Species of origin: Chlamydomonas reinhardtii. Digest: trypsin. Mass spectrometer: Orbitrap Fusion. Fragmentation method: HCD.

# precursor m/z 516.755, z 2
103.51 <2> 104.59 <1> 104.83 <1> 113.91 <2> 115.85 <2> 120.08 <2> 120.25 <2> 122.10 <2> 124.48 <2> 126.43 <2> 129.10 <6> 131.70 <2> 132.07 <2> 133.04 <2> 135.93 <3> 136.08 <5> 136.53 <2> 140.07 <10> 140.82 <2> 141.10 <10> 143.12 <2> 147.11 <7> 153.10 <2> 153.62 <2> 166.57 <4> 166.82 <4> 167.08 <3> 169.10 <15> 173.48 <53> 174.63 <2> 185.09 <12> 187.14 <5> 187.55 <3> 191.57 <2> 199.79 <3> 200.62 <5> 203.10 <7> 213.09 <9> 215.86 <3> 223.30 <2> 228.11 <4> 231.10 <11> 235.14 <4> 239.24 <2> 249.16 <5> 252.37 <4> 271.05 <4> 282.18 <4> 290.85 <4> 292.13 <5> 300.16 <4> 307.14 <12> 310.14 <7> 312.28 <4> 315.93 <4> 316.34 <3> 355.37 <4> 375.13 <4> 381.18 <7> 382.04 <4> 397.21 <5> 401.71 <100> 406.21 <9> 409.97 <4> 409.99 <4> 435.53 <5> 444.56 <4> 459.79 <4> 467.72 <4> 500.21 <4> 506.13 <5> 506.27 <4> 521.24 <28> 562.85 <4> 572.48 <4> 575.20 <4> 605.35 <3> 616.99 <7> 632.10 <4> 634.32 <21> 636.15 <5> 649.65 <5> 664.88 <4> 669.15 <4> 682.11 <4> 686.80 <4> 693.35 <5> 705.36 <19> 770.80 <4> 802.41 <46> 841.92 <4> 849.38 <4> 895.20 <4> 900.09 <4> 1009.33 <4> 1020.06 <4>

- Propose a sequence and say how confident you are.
    ETPAIDVC(cam)K 0.99

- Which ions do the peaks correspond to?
  y1-H2O	129.10
imm C(cam)	133.04
int(PA-CO)	141.10
y1	147.11
int(PA)	169.10
a2	203.10
b2-H2O	213.09
b2	231.10
int(PAI)	282.18
a3	300.16
y2	307.14
b3-H2O	310.14
int(DVC(cam))	375.13
b4-H2O	381.18
int(PAID)	397.21
y7++	401.71
y3	406.21
y4	521.24
y5	634.32
y6	705.36
y7	802.41

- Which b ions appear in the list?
  b2.

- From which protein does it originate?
  UDP-glucose 6-dehydrogenase (CHLRE_06g278185v5, A8J914), residues 344 to 352 (not unique: other genes encoding it, 1).

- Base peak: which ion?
  The peak at m/z 401.71 is assigned to y7++, which represents the last 7 residues (PAIDVCK), charge 2+.